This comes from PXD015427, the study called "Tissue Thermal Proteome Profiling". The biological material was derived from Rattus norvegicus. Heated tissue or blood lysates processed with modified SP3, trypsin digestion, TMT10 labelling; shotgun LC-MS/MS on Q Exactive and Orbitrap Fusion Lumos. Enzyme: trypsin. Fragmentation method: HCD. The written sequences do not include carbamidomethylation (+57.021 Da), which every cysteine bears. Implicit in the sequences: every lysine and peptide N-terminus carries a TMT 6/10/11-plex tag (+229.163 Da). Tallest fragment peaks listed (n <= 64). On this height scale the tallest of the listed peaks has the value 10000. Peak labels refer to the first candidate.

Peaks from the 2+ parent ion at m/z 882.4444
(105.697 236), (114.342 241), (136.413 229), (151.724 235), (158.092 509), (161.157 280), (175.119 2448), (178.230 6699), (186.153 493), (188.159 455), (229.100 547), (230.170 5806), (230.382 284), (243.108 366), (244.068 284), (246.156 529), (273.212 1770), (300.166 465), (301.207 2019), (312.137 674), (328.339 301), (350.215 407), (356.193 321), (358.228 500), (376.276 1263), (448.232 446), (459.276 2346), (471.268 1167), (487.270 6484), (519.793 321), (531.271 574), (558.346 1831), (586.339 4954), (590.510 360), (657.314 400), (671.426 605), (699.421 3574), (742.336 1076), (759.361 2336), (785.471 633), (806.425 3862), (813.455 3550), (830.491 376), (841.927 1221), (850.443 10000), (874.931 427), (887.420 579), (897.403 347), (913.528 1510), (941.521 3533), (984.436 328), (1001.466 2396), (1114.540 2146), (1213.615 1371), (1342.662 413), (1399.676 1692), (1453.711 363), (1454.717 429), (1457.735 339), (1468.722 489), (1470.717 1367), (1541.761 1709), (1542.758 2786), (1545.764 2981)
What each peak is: y1-NH3 at 158.092 | y1 at 175.119 | cleaved tag at 230.170 | y2 at 246.156 | a1 at 273.212 | y3-NH3 at 300.166 | b1 at 301.207 | INQ internal at 356.193 | b2 at 358.228 | y4 at 448.232 | a3 at 459.276 | b3 at 487.270 | a4 at 558.346 | b4 at 586.339 | a5 at 671.426 | b5 at 699.421 | y7-CH4SO at 759.361 | prec-CH4SO++ at 850.443 | y8-CH4SO at 887.420 | a7 at 913.528 | b7 at 941.521 | y9-CH4SO at 1001.466 | y10-CH4SO at 1114.540 | y11-CH4SO at 1213.615 | y12-CH4SO at 1342.662 | y13-CH4SO at 1399.676
Proposed peptide: AGEVINQPM(ox)MMAAR
P(correct): 65%
Not ruled out: AGEVINQPMM(ox)MAAR, probability 35%
Positional isomers that this scan does not fully resolve.
Organism: Rattus norvegicus; Precursor neutral mass: 1762.874 Da